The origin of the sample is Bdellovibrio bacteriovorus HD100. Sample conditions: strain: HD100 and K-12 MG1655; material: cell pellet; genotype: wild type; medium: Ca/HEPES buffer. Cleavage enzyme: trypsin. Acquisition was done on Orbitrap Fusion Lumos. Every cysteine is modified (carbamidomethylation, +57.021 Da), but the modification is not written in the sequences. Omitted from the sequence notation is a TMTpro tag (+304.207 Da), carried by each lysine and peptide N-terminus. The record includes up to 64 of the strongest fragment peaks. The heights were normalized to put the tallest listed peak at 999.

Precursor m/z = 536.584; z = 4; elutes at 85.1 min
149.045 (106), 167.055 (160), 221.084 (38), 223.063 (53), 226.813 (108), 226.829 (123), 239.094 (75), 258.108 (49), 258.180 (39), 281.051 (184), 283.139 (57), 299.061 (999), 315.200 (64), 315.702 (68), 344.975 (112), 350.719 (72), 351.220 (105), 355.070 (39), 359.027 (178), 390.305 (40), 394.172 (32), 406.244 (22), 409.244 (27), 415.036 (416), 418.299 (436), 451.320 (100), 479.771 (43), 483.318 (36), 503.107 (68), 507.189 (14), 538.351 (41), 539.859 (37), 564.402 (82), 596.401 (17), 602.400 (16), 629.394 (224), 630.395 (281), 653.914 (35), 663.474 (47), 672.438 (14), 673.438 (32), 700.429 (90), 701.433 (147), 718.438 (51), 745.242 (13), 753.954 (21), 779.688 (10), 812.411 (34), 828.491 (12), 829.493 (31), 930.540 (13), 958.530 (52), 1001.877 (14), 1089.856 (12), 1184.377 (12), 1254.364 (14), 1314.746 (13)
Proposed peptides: {"LKDLIDEAVSK": "99%"}
PTMs: only the fixed ones
Explained intensity: 16%
Bonds covered: 9 of 10
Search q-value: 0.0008
Protein's organism: Bdellovibrio bacteriovorus
Order not shown by the fragments: K2-D3
Matched peaks:
149.045 106 ?
167.055 160 ?
221.084 38 ?
223.063 53 ?
226.813 108 ?
226.829 123 ?
239.094 75 ?
258.108 49 ?
258.180 39 ?
281.051 184 ?
283.139 57 ?
299.061 999 ?
315.200 64 ?
315.702 68 ?
344.975 112 ?
350.719 72 ?
351.220 105 ?
355.070 39 ?
359.027 178 ?
390.305 40 a1
394.172 32 ?
406.244 22 ?
409.244 27 ?
415.036 416 ?
418.299 436 b1
451.320 100 y1
479.771 43 ?
483.318 36 b3 2+
503.107 68 ?
507.189 14 ?
538.351 41 y2
539.859 37 b4 2+
564.402 82 ?
596.401 17 b5 2+
602.400 16 ?
629.394 224 ?
630.395 281 ?
653.914 35 b6 2+
663.474 47 ?
672.438 14 ?
673.438 32 ?
700.429 90 ?
701.433 147 ?
718.438 51 b7 2+
745.242 13 ?
753.954 21 b8 2+
779.688 10 ?
812.411 34 ?
828.491 12 ?
829.493 31 ?
930.540 13 ?
958.530 52 ?
1001.877 14 ?
1089.856 12 ?
1184.377 12 ?
1254.364 14 ?
1314.746 13 ?